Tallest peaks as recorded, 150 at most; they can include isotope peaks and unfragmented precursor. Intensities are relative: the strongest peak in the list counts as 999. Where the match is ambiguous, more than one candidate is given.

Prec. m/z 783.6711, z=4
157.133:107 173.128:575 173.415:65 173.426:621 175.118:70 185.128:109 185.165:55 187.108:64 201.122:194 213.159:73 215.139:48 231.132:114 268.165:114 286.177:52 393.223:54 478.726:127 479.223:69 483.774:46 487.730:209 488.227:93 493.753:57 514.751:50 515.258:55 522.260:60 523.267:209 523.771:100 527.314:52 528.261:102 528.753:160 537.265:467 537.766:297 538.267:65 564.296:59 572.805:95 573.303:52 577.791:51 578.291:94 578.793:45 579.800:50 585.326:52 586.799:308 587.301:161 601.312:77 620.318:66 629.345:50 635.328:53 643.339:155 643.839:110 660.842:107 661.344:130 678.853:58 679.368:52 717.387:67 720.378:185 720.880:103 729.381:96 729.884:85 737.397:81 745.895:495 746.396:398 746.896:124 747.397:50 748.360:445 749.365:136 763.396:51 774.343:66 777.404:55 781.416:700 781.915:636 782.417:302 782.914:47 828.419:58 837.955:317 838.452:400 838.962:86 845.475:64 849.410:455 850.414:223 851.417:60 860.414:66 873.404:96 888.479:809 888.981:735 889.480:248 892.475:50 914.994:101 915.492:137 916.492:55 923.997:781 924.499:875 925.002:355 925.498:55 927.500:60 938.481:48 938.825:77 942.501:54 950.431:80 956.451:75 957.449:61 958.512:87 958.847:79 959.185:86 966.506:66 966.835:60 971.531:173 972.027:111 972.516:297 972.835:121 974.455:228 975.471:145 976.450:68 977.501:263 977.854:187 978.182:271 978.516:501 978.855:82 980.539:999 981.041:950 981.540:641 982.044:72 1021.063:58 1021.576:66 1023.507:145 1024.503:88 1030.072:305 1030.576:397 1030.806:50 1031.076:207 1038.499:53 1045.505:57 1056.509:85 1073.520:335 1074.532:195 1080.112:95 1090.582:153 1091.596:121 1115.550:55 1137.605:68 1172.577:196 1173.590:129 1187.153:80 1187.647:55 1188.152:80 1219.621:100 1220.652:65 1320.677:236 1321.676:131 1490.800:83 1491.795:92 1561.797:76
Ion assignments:
  175.12 y1 +R
  393.22 y3 +FA
  522.26 y4 +E
  748.36 y6 +PE
  849.41 y7 +T
  977.50 y8 +K
  1090.58 y9 +L
  1219.62 y10 +E
  1320.68 y11 +T
  660.84 y11^2
  717.39 y12^2 +L
  1490.80 y13 +G
  745.90 y13^2
  781.42 y14^2 +A
  837.96 y15^2 +L
  888.48 y16^2 +T
  924.00 y17^2 +A
  980.54 y18^2 +L
  1030.07 y19^2 +V
  1187.15 y22^2 +TNV
  977.85 y27^3
  201.12 b2 +SL
  860.41 b8
  974.46 b9 +N
  487.73 b9^2
  1073.52 b10 +V
  537.27 b10^2
  1172.58 b11 +V
  586.80 b11^2
  643.34 b12^2 +L
  678.85 b13^2 +A
  729.38 b14^2 +T
  601.31 y10-H2O^2
  914.99 y17-H2O^2
  915.49 y17-NH3^2
  971.53 y18-H2O^2
  1021.06 y19-H2O^2
  956.45 b9-H2O
  478.73 b9-H2O^2
  528.26 b10-H2O^2
  528.75 b10-NH3^2
  577.79 b11-H2O^2
  578.29 b11-NH3^2
  720.38 b14-H2O^2
  777.40 b15-NH3^2
  173.13 a2
  157.13 internal LA-CO
  185.13 internal LA
  185.17 internal VL-CO
  213.16 internal VL
  215.14 internal TL
  268.17 internal LAT-H2O
  286.18 internal LAT
  479.22 b9-H2O^2 13C
  488.23 b9^2 13C
  537.77 b10^2 13C
  538.27 b10^2 13C2
  578.79 b11-NH3^2 13C
  587.30 b11^2 13C
  643.84 b12^2 13C
  661.34 y11^2 13C
  720.88 b14-H2O^2 13C
  729.88 b14^2 13C
  746.40 y13^2 13C
  746.90 y13^2 13C2
  747.40 y13^2 13C3
  749.37 y6 13C
  781.92 y14^2 13C
  782.42 y14^2 13C2
  782.91 y14^2 13C3
  838.45 y15^2 13C
  850.41 y7 13C
  851.42 y7 13C2
  888.98 y16^2 13C
  889.48 y16^2 13C2
  924.50 y17^2 13C
  925.00 y17^2 13C2
  925.50 y17^2 13C3
  957.45 b9-H2O 13C
  972.03 y18-H2O^2 13C
  978.18 y27^3 13C
  978.52 y27^3 13C2
  978.86 y27^3 13C3
  981.04 y18^2 13C
  981.54 y18^2 13C2
  982.04 y18^2 13C3
  1030.58 y19^2 13C
  1031.08 y19^2 13C2
  1074.53 b10 13C
  1173.59 b11 13C
  1187.65 y22^2 13C
  1188.15 y22^2 13C2
  1321.68 y11 13C
  1491.80 y13 13C
Proposed peptide: SLGSNNK[Carboxymethyl]TNVVLATLAGLTELKTPEEFAR
Confidence: 70%
Lower-ranked matches: none of these (30%)

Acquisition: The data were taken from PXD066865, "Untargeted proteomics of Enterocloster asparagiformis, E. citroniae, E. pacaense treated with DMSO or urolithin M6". Digestion protease: trypsin. Measurements were performed with Orbitrap Fusion as the instrument.